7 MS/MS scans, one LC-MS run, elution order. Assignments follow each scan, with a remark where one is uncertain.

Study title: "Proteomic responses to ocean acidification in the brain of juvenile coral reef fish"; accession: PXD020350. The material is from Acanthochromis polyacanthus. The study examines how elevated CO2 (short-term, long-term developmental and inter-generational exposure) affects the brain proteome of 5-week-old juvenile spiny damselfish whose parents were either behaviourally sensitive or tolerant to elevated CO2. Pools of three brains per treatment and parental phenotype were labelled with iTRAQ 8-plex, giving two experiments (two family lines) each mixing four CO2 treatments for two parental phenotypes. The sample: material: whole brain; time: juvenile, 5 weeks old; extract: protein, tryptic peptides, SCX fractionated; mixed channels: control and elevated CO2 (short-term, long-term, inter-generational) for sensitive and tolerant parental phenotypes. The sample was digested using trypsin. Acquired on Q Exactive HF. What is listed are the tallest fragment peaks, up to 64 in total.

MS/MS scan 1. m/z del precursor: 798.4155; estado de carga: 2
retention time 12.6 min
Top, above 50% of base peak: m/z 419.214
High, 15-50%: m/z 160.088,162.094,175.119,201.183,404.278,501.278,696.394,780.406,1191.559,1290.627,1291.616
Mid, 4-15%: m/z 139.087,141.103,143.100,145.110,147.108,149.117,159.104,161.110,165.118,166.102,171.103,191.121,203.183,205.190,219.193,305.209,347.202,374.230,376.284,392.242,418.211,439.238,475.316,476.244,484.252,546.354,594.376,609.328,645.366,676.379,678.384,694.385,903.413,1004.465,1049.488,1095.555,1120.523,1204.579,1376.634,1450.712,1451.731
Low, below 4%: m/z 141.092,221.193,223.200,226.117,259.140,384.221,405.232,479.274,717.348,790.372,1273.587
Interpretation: (itraq8)-SSLTGESEPQTR (90%)
Monoisotopic mass: 1594.8105 Da
Residues whose order the peaks leave open: G5-E6, S7-E8, P9-T11
Annotation: 501.28 (y(4)) | 175.12 (y(1)) | 392.24 (b(1)) | 1004.47 (y(9)) | 1204.58 (y(11)) | 903.41 (y(8)) | 484.25 (y(4)-NH3) | 1095.56 (b(8)) | 717.35 (y(6)) | 479.27 (b(2)) | 259.14 (y(2)-NH3)

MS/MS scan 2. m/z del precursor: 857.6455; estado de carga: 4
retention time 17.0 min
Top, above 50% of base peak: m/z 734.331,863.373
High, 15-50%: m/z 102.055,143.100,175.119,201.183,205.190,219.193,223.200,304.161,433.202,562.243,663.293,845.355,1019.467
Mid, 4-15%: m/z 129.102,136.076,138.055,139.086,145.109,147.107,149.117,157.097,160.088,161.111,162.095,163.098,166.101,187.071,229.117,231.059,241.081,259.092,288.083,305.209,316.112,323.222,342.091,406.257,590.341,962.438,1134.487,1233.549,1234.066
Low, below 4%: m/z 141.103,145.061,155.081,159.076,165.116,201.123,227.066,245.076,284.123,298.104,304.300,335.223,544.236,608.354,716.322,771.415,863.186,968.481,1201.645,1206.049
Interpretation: (itraq8)-TTTYK(itraq8)TGEEEGEEDDN(deam)GVEATEEER (90%)
Monoisotopic mass: 3426.5532 Da
Residues whose order the peaks leave open: K5-D15
Annotation: 863.37 (y(7)) | 734.33 (y(6)) | 663.29 (y(5)) | 304.16 (y(2)) | 175.12 (y(1)) | 562.24 (y(4)) | 845.36 (y(7)-H2O) | 433.20 (y(3)) | 1019.47 (y(9)) | 102.06 (E immonium) | 187.07 (internal GE) | 129.10 (internal GV-CO) | 406.26 (b(1)) | 962.44 (y(8)) | 259.09 (internal EE) | 157.10 (internal GV) | 1134.49 (y(10)) | 1233.55 (b(17)++) | 136.08 (Y immonium) | 229.12 (internal VE) | 241.08 (internal EE-H2O) | 231.06 (internal DD) | 590.34 (b(3)-H2O) | 316.11 (internal GEE) | 288.08 (internal DN(deam)G) | 608.35 (b(3)) | 159.08 (internal TG) | 201.12 (internal VE-CO) | 771.42 (b(4)) | 716.32 (y(6)-H2O) | 298.10 (internal GEE-H2O) | 227.07 (internal ED-H2O) | 544.24 (y(4)-H2O) | 245.08 (internal ED)

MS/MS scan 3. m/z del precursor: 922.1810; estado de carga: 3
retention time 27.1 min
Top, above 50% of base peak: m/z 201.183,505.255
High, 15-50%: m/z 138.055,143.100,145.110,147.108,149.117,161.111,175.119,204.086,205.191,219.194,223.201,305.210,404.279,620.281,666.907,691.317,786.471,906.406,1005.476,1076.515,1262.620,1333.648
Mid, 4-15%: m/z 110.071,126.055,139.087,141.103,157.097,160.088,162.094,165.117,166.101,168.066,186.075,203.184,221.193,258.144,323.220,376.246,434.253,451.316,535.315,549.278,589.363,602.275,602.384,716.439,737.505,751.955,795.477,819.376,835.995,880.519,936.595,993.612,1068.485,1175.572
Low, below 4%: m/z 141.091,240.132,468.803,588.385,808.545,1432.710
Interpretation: (itraq8)-K(itraq8)AQGPLEVASVAVSQAN(deam)GMAAR (99%)
Monoisotopic mass: 2763.5163 Da
Residues whose order the peaks leave open: P5-L6, G18-A21
Annotation: 505.26 (y(5)) | 906.41 (y(9)) | 1076.52 (y(11)) | 175.12 (y(1)) | 1005.48 (y(10)) | 666.91 (b(7)++) | 620.28 (y(6)) | 1262.62 (y(13)) | 1333.65 (y(14)) | 305.21 (tag ion) | 691.32 (y(7)) | 786.47 (b(10)-H2O++) | 716.44 (b(8)++) | 737.51 (b(1)) | 751.96 (b(9)++) | 795.48 (b(10)++) | 1175.57 (y(12)) | 880.52 (b(12)++) | 819.38 (y(8)) | 936.60 (b(3)) | 258.14 (internal VAS) | 993.61 (b(4)) | 836.00 (b(11)-H2O++) | 602.38 (b(6)++) | 468.80 (b(3)++) | 1432.71 (y(15)) | 808.55 (b(2)) | 240.13 (internal VAS-H2O)

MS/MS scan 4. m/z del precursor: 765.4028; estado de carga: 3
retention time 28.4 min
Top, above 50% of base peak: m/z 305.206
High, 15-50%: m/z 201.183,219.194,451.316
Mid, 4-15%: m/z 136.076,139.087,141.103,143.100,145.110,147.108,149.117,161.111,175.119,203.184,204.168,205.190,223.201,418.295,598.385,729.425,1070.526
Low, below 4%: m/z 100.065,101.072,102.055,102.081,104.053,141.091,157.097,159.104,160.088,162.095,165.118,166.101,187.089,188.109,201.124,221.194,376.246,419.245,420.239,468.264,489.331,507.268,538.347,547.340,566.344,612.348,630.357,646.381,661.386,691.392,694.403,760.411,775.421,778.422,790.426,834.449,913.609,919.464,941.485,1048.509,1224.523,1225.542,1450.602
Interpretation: (itraq8)-ALSDSYELSTDLQDK(itraq8) isolated at M+1 (90%)
Monoisotopic mass: 2292.1946 Da
Residues whose order the peaks leave open: S3-D4, L8-L12
Annotation: 451.32 (y(1)) | 136.08 (Y immonium) | 1070.53 (b(7)) | 102.06 (E immonium) | 612.35 (y(8)++) | 566.34 (y(2)) | 376.25 (b(1)) | 694.40 (y(3)) | 778.42 (b(5)) | 760.41 (b(5)-H2O) | 489.33 (b(2)) | 691.39 (b(4)) | 941.49 (b(6)) | 101.07 (Q immonium)

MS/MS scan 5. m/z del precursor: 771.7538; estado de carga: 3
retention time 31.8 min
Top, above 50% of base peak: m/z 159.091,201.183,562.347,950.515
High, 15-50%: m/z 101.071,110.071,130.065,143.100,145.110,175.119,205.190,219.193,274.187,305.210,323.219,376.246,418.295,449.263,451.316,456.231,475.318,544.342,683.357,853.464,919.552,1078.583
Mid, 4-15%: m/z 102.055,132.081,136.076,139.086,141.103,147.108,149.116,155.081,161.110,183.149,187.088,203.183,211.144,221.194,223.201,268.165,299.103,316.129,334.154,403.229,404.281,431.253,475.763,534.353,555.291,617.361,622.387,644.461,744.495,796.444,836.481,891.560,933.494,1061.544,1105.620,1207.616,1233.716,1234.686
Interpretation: (itraq8)-GSIPLFWEQPGIQVGSHR isolated at M+1 (99%)
Monoisotopic mass: 2311.2380 Da
Residues whose order the peaks leave open: G1-S2, P4-F6, G15-H17
Annotation: 950.52 (y(9)) | 159.09 (W immonium) | 562.35 (b(3)) | 919.55 (b(6)) | 175.12 (y(1)) | 449.26 (b(2)) | 110.07 (H immonium) | 305.21 (tag ion) | 456.23 (y(4)) | 544.34 (b(3)-H2O) | 683.36 (y(6)) | 853.46 (y(8)) | 1078.58 (y(10)) | 101.07 (Q immonium) | 534.35 (a(3)) | 555.29 (y(5)) | 155.08 (internal PG) | 334.15 (internal FW) | 183.15 (internal IP-CO) | 211.14 (internal IP) | 316.13 (internal WE) | 1207.62 (y(11)) | 431.25 (b(2)-H2O) | 891.56 (a(6)) | 1061.54 (y(10)-NH3) | 475.76 (y(9)++) | 102.06 (E immonium) | 796.44 (y(7)) | 1234.69 (b(8)) | 933.49 (y(9)-NH3) | 1105.62 (b(7)) | 268.17 (internal PGI)

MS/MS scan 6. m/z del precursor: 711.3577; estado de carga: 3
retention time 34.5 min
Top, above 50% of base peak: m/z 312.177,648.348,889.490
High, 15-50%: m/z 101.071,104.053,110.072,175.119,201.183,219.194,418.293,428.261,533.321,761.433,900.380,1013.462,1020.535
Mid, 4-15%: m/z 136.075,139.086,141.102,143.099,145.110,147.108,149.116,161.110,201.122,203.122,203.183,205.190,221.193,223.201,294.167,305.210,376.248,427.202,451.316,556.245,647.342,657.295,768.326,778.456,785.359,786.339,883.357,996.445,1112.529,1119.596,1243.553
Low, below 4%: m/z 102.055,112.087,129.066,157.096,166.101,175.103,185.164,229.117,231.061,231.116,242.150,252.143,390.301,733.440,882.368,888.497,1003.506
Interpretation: (itraq8)-IDDLQMVLNQ(deam)TEDHR (70%); or (itraq8)-IDDLQMVLN(deam)QTEDHR (30%)
These differ only in where the modification sits.
Annotation (first sequence): 312.18 (y(2)) | 648.35 (b(3)) | 889.49 (b(5)) | 104.05 (M immonium) | 175.12 (y(1)) | 1013.46 (y(8)) | 761.43 (b(4)) | 900.38 (y(7)) | 418.29 (b(1)) | 1020.54 (b(6)) | 101.07 (Q immonium) | 110.07 (H immonium) | 533.32 (b(2)) | 305.21 (tag ion) | 657.30 (y(5)) | 1112.53 (y(9)) | 203.12 (internal MV-CO) | 786.34 (y(6)) | 1119.60 (b(7)) | 768.33 (y(6)-H2O) | 294.17 (y(2)-H2O) | 556.25 (y(4)) | 1243.55 (y(10)) | 427.20 (y(3)) | 883.36 (y(7)-NH3) | 201.12 (internal DL-CO) | 996.45 (y(8)-NH3) | 231.12 (internal MV) | 102.06 (E immonium) | 242.15 (internal LQ) | 733.44 (a(4)) | 112.09 (R-NH3 immonium) | 231.06 (internal DD) | 1003.51 (b(6)-NH3) | 882.37 (y(7)-H2O) | 390.30 (a(1)) | 229.12 (internal DL)

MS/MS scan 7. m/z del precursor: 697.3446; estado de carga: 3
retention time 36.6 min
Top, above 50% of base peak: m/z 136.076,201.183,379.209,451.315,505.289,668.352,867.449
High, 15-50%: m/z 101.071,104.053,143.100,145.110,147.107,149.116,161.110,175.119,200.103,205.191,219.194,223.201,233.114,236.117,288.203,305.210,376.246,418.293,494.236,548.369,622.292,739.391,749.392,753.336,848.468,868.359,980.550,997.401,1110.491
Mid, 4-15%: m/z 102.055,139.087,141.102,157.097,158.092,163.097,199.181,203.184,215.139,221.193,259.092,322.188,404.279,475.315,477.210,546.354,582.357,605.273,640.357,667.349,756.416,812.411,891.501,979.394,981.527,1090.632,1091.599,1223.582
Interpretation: (itraq8)-AEYAQLLEDMQN(deam)GFR (99%)
Monoisotopic mass: 2089.0093 Da
Residues whose order the peaks leave open: none
Annotation: 379.21 (y(3)) | 867.45 (b(5)) | 668.35 (b(3)) | 505.29 (b(2)) | 136.08 (Y immonium) | 739.39 (b(4)) | 175.12 (y(1)) | 494.24 (y(4)) | 997.40 (y(8)) | 753.34 (y(6)) | 101.07 (Q immonium) | 376.25 (b(1)) | 305.21 (tag ion) | 868.36 (y(7)) | 1110.49 (y(9)) | 622.29 (y(5)) | 200.10 (internal AQ) | 104.05 (M immonium) | 322.19 (y(2)) | 158.09 (y(1)-NH3) | 102.06 (E immonium) | 477.21 (y(4)-NH3) | 979.39 (y(8)-H2O) | 640.36 (a(3)) | 605.27 (y(5)-NH3) | 1223.58 (y(10))